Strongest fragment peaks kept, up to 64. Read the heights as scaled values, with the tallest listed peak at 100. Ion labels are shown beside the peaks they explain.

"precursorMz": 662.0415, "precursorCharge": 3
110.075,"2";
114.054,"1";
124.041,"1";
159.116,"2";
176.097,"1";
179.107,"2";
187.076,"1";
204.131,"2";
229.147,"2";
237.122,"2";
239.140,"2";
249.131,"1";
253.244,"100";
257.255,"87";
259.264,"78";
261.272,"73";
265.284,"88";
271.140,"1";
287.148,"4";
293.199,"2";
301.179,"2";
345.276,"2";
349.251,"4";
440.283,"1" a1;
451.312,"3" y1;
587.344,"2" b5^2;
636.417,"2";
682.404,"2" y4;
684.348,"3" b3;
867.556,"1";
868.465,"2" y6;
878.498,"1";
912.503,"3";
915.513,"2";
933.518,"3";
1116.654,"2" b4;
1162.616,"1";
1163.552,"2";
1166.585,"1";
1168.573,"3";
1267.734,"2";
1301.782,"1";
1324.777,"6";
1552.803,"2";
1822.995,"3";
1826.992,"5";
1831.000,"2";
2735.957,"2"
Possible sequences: {"[TMTpro]-YSEK[TMTpro]GESSGK[TMTpro]": 0.75}
Measured neutral mass: 1983.103 Da

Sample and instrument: Origin (species): Cricetulus griseus. The sample: run type: fraction series; strain: CHO-K1 GS; material: cells; extract: tryptic peptides, high pH reversed-phase fraction; fraction: fraction 3. The protein sample was treated with trypsin for digestion. Instrument of acquisition: timsTOF Pro.